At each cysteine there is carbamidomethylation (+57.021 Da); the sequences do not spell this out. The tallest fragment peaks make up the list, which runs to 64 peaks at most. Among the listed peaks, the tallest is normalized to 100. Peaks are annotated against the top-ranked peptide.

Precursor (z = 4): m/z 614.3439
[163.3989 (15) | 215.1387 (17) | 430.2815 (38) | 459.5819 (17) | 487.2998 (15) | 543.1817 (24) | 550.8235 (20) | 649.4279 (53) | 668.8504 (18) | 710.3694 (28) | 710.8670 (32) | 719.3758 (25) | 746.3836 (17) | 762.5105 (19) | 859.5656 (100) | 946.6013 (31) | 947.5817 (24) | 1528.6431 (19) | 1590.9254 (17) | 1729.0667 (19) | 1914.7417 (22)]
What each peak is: 649.4279: y5, 762.5105: y6 +L, 859.5656: y7 +P, 430.2815: y7++, 946.6013: y8 +S, 668.8504: b12++, 719.3758: b13++ +T, 710.3694: b13-H2O++, 710.8670: b13-NH3++, 746.3836: b14-NH3++
Sequence: EKDNGIRPPSLETASPLYLLLK 90%
Modified residues: none
Molecular formula: C111H184N28O34
Precursor error: -2.6 ppm
Bonds covered: 6 of 21
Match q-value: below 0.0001
From protein: Protein 4.2 (EPB42, P16452)
Neutral mass: 2453.346 Da
Order not shown by the fragments: E1-E12, Y18-K22

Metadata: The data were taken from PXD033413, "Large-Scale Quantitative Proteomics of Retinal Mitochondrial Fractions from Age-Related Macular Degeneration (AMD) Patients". The material is from Homo sapiens. Sample details: material: retinal pigment epithelium, organelle-enriched fraction; clinical group: early AMD (Minnesota Grading System stage 2). Proteins were cut into peptides with trypsin. Analysis was carried out on Orbitrap Fusion Lumos.